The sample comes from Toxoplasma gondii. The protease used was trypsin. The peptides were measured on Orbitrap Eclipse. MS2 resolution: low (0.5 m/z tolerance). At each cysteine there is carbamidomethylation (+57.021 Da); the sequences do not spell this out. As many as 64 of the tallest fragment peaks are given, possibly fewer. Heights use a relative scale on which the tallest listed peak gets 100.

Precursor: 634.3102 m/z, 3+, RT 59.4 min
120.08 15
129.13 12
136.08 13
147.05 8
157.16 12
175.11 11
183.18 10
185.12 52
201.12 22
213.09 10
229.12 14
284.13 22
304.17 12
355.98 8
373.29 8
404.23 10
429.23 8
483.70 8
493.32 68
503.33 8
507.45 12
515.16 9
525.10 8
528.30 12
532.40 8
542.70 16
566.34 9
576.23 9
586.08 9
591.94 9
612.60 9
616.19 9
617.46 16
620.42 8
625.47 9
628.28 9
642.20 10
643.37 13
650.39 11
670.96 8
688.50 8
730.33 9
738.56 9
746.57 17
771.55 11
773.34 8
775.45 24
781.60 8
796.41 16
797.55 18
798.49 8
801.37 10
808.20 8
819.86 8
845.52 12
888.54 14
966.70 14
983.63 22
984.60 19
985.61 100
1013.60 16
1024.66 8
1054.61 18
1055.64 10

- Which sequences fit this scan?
  DLSLDQESPAVEDGAQVK 0.99

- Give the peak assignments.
  b9+ 985.61, b9++ 493.32, y7+ 746.57, y6+ 617.46, y10+ 1013.60, b8+ 888.54, y8+ 845.52, y10++ 507.45, b4+ 429.23

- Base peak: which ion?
  The signal at m/z 985.61 corresponds to b9+, namely the first 9 residues (DLSLDQESP), charge 1+.

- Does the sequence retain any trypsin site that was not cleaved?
  No.